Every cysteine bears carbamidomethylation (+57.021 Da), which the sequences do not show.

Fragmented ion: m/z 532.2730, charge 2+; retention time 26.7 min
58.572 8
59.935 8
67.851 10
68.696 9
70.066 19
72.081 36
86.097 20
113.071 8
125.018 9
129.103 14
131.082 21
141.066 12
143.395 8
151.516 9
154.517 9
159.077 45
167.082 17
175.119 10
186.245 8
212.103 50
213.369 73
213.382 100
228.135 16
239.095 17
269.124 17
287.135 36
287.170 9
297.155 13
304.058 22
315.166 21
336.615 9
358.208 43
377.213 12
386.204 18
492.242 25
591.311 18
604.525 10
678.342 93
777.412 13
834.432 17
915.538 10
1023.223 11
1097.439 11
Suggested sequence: ASAGVSVDTTR [0.99]
Chemical formula: C42H74N14O18 | Calculated monoisotopic mass: 1062.5306 Da | Error: +0.8 ppm | Taxon: Cryptococcus neoformans | Measured neutral mass: 1062.531 Da
Assigned peaks:
72.081  Imm-V
131.082  a2
141.066  b2-H2O
159.077  b2
175.119  y1
212.103  b3-H2O
228.135  int(AGV)
269.124  b4-H2O
287.135  b4
315.166  int(SAGV)
358.208  a5
377.213  y3
386.204  b5
492.242  y4
591.311  y5
678.342  y6
777.412  y7
834.432  y8

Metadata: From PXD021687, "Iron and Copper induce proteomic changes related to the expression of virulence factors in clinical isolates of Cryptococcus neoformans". Source species: Cryptococcus neoformans VNI. Proteins were cut into peptides with trypsin. Data were collected on Q Exactive HF.